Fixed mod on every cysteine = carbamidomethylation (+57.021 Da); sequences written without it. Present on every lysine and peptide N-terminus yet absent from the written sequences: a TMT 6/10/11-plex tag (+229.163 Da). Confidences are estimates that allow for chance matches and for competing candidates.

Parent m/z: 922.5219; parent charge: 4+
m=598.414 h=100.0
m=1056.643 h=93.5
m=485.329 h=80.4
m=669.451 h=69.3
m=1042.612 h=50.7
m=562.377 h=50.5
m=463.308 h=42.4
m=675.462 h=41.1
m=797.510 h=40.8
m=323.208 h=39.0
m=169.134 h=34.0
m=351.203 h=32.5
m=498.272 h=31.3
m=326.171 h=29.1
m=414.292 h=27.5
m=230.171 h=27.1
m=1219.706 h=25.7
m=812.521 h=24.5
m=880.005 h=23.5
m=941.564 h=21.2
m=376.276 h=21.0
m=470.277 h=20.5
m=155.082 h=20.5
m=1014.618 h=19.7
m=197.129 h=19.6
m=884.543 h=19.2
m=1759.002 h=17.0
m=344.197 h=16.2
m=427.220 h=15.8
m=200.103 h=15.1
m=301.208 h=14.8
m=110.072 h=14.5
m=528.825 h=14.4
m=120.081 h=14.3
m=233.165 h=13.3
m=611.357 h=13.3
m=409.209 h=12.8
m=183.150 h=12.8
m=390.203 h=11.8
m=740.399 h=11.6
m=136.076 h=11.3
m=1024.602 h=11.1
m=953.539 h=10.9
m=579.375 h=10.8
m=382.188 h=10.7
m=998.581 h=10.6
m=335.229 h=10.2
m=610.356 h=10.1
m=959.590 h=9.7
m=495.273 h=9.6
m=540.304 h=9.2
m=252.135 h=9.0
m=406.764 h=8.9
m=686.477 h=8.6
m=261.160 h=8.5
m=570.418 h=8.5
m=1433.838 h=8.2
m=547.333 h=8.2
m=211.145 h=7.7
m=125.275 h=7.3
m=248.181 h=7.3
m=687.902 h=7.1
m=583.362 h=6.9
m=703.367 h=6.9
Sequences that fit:
1. ALAIAQSGTPGPVFIEFPIDTLYPFHLVSK 99%
Calculated mass: 3686.0529 Da
Share of listed intensity explained: 89%
Neutral mass: 3686.058 Da
Matched peaks: H immonium at 110.072; F immonium at 120.081; Y immonium at 136.076; internal PG at 155.082; internal PV-CO at 169.134; internal PI-CO at 183.150; internal PV at 197.129; internal AQ at 200.103; internal PI at 211.145; cleaved tag at 230.171; internal FI-CO at 233.165; internal PGP at 252.135; internal FI at 261.160; b1 at 301.208; internal PID at 326.171; internal PVF at 344.197; internal PGPV at 351.203; y1 at 376.276; internal PFH at 382.188; internal FIE at 390.203; y5 2+ at 406.764; b2 at 414.292; internal PIDT at 427.220; y2 at 463.308; b3 at 485.329; internal PFHL at 495.273; internal PGPVF at 498.272; y7 2+ at 528.825; internal PIDTL at 540.304; y3 at 562.377; a4 at 570.418; b4 at 598.414; y8 2+ at 610.356; internal PGPVFI at 611.357; b5 at 669.451; y4 at 675.462; internal PIDTLY at 703.367; b6 at 797.510; y5 at 812.521; y13 2+ at 880.005; b7 at 884.543; b8 at 941.564; y14 2+ at 953.539; y6 at 959.590; a9 at 1014.618; b9-H2O at 1024.602; b9 at 1042.612; y7 at 1056.643; y8 at 1219.706; y10 at 1433.838; y13 at 1759.002

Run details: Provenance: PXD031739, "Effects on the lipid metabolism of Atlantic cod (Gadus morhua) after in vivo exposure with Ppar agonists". Taxon: Gadus morhua. Juvenile male Atlantic cod were injected with the Ppar agonists WY-14,643 or GW501516 at low and high dose, or with solvent control. Liver proteomics with TMT 10-plex labelling was used to study effects on lipid metabolism. Recorded for this sample: material: liver. The peptides result from digestion with trypsin. Instrument: Q Exactive; fragmentation: HCD.